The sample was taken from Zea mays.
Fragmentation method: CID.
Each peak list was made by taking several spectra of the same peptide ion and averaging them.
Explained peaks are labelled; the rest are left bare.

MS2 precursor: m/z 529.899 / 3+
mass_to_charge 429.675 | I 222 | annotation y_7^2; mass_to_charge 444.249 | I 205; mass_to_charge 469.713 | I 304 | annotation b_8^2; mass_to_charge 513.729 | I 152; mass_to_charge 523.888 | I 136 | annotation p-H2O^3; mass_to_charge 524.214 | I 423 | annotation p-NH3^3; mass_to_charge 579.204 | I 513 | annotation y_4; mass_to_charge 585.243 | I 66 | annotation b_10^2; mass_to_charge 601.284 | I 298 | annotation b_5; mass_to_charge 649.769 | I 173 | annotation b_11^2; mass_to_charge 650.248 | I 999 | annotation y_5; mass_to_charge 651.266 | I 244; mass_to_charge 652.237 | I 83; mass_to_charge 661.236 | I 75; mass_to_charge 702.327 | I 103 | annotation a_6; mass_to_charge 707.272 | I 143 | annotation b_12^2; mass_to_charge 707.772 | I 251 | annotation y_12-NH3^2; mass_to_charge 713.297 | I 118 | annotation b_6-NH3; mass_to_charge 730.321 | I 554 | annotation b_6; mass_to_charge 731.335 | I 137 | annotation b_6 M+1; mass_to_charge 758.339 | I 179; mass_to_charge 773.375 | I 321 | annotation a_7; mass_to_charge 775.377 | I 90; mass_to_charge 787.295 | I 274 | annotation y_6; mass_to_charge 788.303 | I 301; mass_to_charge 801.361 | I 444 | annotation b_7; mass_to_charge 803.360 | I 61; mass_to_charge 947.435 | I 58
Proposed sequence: RVSEEEAHAC(+57.02)EDR
Certainty: 0.99
PTMs: carbamidomethylation on C10; Elemental formula: C61H98N22O26S; Intensity explained: 79%; Bonds covered: 8 of 12